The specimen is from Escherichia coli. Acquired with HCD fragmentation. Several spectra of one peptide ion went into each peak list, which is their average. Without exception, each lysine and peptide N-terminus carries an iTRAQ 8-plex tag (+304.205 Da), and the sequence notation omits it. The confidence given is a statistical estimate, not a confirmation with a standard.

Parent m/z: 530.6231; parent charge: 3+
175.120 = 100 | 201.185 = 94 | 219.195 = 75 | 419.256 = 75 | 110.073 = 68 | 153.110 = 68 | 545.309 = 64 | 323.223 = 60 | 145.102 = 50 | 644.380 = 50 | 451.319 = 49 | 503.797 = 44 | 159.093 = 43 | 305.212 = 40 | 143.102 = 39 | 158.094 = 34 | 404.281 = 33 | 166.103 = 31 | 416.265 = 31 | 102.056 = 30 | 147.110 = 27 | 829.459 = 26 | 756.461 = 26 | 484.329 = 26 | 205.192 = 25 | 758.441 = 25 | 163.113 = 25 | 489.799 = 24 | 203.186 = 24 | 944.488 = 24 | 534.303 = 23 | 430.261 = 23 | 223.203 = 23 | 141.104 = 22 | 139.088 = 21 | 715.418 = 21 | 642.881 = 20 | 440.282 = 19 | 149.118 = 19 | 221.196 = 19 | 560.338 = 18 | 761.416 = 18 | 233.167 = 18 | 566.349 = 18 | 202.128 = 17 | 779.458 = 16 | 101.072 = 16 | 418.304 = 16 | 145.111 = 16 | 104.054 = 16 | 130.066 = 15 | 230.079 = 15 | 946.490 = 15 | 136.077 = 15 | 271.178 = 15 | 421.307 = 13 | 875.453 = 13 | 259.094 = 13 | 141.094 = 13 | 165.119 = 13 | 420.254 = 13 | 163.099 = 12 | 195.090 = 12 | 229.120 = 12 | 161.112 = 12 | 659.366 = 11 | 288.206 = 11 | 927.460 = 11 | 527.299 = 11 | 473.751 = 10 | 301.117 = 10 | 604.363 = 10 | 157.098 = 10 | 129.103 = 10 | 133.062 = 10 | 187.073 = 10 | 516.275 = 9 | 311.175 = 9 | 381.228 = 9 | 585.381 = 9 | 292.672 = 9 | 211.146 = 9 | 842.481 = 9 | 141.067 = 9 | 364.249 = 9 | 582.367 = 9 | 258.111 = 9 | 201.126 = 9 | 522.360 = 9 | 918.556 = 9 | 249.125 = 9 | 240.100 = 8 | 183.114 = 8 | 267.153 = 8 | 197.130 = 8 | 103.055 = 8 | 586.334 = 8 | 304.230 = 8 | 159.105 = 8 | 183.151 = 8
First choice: NNLDNAVEQLR
Posterior probability: 99%
Not ruled out: none
Matched intensity: 29% | From protein: Outer membrane protein TolC (tolC, P02930) | Protein positions: 195-205 | Order taken from the database: N2-L3
Peaks accounted for:
| m/z | ion |
|---|---|
| 175.120 | y1 |
| 288.206 | y2 |
| 416.265 | y3 |
| 545.309 | y4 |
| 644.380 | y5 |
| 715.418 | y6 |
| 829.459 | y7 |
| 944.488 | y8 |
| 419.256 | b1 |
| 761.416 | b4 |
| 875.453 | b5 |
| 946.490 | b6 |
| 158.094 | y1-NH3 |
| 271.178 | y2-NH3 |
| 527.299 | y4-H2O |
| 927.460 | y8-NH3 |
| 516.275 | b2-NH3 |
| 301.117 | int. DNA |
| 101.072 | imm Q |
| 102.056 | imm E |
| 305.212 | whole tag |
| 420.254 | b1 M+1 |